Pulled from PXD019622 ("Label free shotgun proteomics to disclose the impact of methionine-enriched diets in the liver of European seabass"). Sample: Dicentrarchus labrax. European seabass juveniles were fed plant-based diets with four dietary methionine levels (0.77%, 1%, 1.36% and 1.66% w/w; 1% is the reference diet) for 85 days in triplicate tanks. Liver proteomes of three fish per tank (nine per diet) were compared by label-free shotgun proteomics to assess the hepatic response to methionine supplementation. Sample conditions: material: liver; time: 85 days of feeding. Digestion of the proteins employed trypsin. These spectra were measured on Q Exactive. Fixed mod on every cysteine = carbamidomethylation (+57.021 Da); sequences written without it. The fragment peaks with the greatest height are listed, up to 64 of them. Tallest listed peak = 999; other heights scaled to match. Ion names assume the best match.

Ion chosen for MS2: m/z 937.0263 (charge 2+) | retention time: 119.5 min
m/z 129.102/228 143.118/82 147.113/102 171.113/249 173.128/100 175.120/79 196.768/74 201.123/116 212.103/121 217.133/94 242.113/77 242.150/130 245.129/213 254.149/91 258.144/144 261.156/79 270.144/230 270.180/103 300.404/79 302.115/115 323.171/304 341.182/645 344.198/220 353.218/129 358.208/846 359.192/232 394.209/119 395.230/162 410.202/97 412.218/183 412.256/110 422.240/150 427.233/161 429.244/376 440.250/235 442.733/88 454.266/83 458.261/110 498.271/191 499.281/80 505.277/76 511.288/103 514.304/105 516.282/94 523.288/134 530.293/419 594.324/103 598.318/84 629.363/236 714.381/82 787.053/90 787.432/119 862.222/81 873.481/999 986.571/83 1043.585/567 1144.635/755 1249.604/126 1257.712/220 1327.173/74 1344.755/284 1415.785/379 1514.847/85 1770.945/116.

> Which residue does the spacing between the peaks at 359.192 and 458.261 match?
Gap of 99.069 observed, consistent with residue mass 99.068 for valine (V).

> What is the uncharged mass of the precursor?
From (m/z − 1.00728) × 2 we get 1872.038 Da.

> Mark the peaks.
m/z 147.113: y1
m/z 261.156: y2
m/z 358.208: y3
m/z 429.244: y4
m/z 530.293: y5
m/z 629.363: y6
m/z 873.481: y8
m/z 986.571: y9
m/z 1043.585: y10
m/z 1144.635: y11
m/z 1257.712: y12
m/z 1344.755: y13
m/z 1415.785: y14
m/z 1514.847: y15
m/z 171.113: b2
m/z 258.144: b3
m/z 359.192: b4
m/z 458.261: b5
m/z 129.102: y1-H2O
m/z 412.218: y4-NH3
m/z 341.182: b4-H2O
m/z 440.250: b5-H2O
m/z 511.288: b6-H2O
m/z 598.318: b7-H2O
m/z 143.118: a2
m/z 173.128: internal TV-CO
m/z 201.123: internal TV
m/z 212.103: internal PN
m/z 217.133: internal PF-CO
m/z 245.129: internal PF
m/z 270.144: internal TAP
m/z 344.198: internal PFV
m/z 516.282: internal PFVTA

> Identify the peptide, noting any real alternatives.
VASTVASLTGLPFVTAPNK, 0.99

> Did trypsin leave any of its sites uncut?
None present.

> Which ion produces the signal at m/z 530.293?
Ion: y5. m/z: 530.293. Corresponds to the last 5 residues (TAPNK), charge 1+.

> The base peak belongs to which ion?
The signal at m/z 873.481 corresponds to y8, namely the last 8 residues (PFVTAPNK), charge 1+.

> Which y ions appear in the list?
y1, y2, y3, y4, y5, y6, y8, y9, y10, y11, y12, y13, y14 and y15.